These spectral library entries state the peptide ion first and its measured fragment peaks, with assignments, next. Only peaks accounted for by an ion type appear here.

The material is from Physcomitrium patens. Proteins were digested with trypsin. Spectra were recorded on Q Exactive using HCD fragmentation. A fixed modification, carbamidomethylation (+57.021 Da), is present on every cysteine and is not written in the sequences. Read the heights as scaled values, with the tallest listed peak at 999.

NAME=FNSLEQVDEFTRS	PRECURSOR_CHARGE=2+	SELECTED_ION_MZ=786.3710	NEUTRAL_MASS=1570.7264
|MZ|relative abundance|annotation|
|---:|---:|---:|
|120.0810|999|imm F|
|981.4634|392|y8|
|1110.5046|375|y9|
|262.1185|300|b2|
|754.3387|283|y6|
|853.4061|233|y7|
|349.1522|218|b3|
|1310.6311|203|y11|
|639.3094|184|y5|
|331.1395|179|b3-H2O|
|1223.5865|143|y10|
|363.2010|138|y3|
|101.0718|134|imm Q|
|332.1244|113|b3-NH3|
Match probability: 99%